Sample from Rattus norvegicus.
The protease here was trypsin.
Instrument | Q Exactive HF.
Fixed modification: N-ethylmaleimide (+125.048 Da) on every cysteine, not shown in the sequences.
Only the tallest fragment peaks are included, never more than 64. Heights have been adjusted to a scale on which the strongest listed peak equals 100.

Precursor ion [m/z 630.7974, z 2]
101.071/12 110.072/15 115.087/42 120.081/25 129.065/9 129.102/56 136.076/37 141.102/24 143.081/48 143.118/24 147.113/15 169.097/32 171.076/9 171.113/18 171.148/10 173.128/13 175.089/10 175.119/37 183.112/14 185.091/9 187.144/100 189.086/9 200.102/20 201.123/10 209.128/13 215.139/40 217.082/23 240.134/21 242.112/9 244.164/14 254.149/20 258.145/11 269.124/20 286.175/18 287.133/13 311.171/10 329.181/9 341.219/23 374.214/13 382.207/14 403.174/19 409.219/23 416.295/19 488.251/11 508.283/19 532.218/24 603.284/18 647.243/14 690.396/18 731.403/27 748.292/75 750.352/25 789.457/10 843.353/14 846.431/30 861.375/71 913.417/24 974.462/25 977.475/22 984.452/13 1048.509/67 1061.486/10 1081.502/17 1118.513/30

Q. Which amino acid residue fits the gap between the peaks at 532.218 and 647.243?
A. It works out to 115.025, which fits aspartate (D) (residue mass 115.027).

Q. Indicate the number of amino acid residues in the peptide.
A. Length: 11 residues.

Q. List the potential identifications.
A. AAGSLLTDECR
Match confidence: 99%

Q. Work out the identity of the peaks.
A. 175.119 -> y1 | 403.174 -> y2 | 532.218 -> y3 | 647.243 -> y4 | 748.292 -> y5 | 861.375 -> y6 | 974.462 -> y7 | 1061.486 -> y8 | 1118.513 -> y9 | 143.081 -> b2 | 200.102 -> b3 | 287.133 -> b4 | 269.124 -> b4-H2O | 382.207 -> b5-H2O | 115.087 -> a2 | 240.134 -> int. GSL-H2O | 258.145 -> int. GSL | 329.181 -> int. AGSL

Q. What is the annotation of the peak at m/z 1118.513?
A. m/z 1118.513 represents y9, namely the last 9 residues (GSLLTDECR), charge 1+.

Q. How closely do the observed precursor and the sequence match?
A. The calculated value is m/z 630.7981, and the resulting error is -1.1 ppm.

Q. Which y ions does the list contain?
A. y1, y2, y3, y4, y5, y6, y7, y8 and y9.

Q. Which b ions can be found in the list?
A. b2, b3 and b4.